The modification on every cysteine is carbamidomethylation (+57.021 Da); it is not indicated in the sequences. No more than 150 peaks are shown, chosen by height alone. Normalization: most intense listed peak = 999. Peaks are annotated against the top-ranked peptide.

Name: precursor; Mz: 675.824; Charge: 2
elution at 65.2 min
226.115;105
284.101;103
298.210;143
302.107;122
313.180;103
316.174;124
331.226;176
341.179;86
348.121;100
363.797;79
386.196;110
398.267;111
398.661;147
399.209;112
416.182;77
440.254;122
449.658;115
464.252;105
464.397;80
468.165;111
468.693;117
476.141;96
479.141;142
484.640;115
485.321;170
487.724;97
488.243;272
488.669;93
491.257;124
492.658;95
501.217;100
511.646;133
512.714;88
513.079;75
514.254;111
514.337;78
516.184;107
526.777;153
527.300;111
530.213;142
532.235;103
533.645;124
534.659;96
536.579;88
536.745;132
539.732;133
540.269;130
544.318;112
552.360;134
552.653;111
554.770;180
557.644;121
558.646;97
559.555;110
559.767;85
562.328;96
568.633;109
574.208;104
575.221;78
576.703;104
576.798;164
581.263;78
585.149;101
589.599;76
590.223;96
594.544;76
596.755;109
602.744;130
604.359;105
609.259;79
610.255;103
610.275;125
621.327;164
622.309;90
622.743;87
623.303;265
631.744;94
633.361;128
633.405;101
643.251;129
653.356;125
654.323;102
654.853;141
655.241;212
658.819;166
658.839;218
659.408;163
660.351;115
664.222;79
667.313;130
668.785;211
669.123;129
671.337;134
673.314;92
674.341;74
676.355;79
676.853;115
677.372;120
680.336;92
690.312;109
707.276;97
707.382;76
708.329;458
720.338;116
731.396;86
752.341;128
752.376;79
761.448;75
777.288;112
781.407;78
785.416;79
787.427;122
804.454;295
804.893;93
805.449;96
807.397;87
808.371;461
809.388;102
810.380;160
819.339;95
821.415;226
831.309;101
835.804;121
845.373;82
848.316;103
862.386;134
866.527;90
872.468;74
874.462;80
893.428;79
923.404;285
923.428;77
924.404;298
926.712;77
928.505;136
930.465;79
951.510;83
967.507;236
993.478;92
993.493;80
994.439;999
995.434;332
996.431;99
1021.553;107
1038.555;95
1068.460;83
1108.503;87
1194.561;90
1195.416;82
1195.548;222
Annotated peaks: 226.115: b3-H2O; 491.257: y4; 622.309: y5; 667.313: precursor-NH3++; 808.371: y6; 923.404: y7; 924.404: y7 M+1; 994.439: y8; 995.434: y8 M+1; 996.431: y8 M+2; 1194.561: y10
Leading candidate: GVSLADWMCLAK, probability 90%
Modifications: only the fixed ones | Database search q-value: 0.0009 | Neutral mass: 1349.633 Da | Residues the ladder does not order: G1-V2, S3-L4, C9-K12

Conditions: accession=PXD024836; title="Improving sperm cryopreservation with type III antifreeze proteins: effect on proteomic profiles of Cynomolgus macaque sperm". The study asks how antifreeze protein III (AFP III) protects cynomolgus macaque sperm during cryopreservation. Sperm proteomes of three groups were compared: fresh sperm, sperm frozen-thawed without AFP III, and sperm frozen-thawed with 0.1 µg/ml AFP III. Enzymatic digestion was performed using trypsin. Instrument = timsTOF Pro.